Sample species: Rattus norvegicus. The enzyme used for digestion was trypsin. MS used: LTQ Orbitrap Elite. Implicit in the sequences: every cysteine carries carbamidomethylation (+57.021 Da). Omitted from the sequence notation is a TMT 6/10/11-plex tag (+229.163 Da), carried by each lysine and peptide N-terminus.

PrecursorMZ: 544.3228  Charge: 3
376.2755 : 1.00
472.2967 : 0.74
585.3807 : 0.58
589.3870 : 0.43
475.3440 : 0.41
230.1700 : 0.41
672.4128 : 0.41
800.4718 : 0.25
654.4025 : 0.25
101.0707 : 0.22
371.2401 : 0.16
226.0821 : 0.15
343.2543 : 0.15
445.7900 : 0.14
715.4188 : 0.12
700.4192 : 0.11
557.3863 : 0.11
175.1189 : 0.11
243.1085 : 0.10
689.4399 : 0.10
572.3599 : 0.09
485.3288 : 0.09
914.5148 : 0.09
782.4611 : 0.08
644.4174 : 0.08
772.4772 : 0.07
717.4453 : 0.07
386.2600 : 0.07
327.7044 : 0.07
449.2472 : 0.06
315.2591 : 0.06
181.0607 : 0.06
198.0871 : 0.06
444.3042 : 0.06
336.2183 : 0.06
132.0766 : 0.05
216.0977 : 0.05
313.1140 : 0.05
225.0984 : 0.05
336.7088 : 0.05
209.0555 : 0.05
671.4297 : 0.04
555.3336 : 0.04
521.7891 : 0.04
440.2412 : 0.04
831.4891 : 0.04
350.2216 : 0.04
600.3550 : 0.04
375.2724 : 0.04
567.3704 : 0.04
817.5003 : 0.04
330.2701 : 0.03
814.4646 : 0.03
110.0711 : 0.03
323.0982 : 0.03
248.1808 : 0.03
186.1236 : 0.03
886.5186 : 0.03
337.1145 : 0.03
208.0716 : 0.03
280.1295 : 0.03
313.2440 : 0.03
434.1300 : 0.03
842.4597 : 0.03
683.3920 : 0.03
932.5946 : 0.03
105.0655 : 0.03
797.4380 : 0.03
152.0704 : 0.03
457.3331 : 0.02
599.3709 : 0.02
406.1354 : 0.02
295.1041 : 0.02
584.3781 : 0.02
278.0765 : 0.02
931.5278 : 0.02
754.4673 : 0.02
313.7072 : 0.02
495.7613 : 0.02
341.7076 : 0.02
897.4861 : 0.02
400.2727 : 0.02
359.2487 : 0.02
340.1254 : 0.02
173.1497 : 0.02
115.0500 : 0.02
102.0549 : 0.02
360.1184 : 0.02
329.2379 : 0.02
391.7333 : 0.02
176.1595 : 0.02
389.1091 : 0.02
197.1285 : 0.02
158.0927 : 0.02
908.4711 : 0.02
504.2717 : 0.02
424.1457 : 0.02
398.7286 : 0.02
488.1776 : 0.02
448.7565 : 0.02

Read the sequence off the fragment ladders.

In neutral form, the 3+ precursor at m/z 544.3228 has a mass of 1629.947 Da.

y series | from C-terminus | start H2O + H+ (19.018):
y1 376.2755: +357.2577 = K(+229.16)
y2 475.3440: +99.0685 = V
y3 589.3870: +114.0430 = N
y4 717.4453: +128.0583 = Q
y5 831.4891: +114.0438 = N
From: last y ion; to: whole peptide (MH+); difference: 799.46 = residues not identified by this step

Stepping through the b ions from the N-terminus, beginning from a proton (1.007):
b1 343.2543: +342.2470 = L/I with the terminal +229.16
b2 472.2967: +129.0424 = E
b3 585.3807: +113.0840 = L/I
b4 672.4128: +87.0321 = S
b5 800.4718: +128.0590 = Q
b6 914.5148: +114.0430 = N

Record: peptide LELSQNQNVK, matched; mass 1629.946 Da, calculated. Caveat: nothing in these steps tells L from I.

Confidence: 0.99
Identified fragments: 376.28 [y1]; 472.30 [b2]; 585.38 [b3]; 589.39 [y3]; 475.34 [y2]; 230.17 [tag ion]; 672.41 [b4]; 800.47 [b5]; 654.40 [b4-H2O]; 101.07 [immonium Q]; 343.25 [b1]; 700.42 [y4-NH3]; 557.39 [a3]; 243.11 [internal-QN]; 572.36 [y3-NH3]; 914.51 [b6]; 782.46 [b5-H2O]; 644.42 [a4]; 772.48 [a5]; 717.45 [y4]; 315.26 [a1]; 198.09 [internal-SQ-H2O]; 444.30 [a2]; 216.10 [internal-SQ]; 831.49 [y5]; 567.37 [b3-H2O]; 814.46 [y5-NH3]; 886.52 [a6]; 457.33 [y2-H2O]; 897.49 [b6-NH3]; 359.25 [y1-NH3]; 102.05 [immonium E]